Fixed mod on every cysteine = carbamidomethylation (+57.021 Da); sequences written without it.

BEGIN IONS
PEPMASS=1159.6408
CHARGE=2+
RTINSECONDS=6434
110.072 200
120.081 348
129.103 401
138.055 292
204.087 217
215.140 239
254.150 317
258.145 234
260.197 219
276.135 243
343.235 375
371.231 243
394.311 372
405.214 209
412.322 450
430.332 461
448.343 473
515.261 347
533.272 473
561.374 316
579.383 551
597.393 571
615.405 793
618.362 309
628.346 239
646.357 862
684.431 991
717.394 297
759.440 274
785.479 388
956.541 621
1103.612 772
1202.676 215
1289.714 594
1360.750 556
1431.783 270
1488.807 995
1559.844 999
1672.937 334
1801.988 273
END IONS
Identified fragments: 120.081 -> imm(F), 129.103 -> y1-H2O+, 215.140 -> b2+, 254.150 -> b3-H2O+, 258.145 -> int TGV, 260.197 -> y2+, 276.135 -> int FGA, 343.235 -> a4+, 371.231 -> b4+, 405.214 -> int TGVF, 618.362 -> a7+, 628.346 -> b7-H2O+, 646.357 -> b7+, 684.431 -> y6+, 759.440 -> b8+, 785.479 -> y7+, 956.541 -> y9+, 1103.612 -> y10+, 1202.676 -> y11+, 1289.714 -> y12+, 1360.750 -> y13+, 1431.783 -> y14+, 1488.807 -> y15+, 1559.844 -> y16+, 1672.937 -> y17+
Sequence: ITGVFGAIAGAASVFGNTPLDVIK
Certainty: 99%
Cleavages seen: 14 of 23 | Protein: Tricarboxylate transport protein, mitochondrial (SLC25A1, P53007) | Species: Homo sapiens | Neutral mass: 2317.267 Da

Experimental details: Source species: Homo sapiens. Sample conditions: material: bladder tissue; method: LC-MS/MS, Q Exactive HF. Peptides were fragmented with HCD.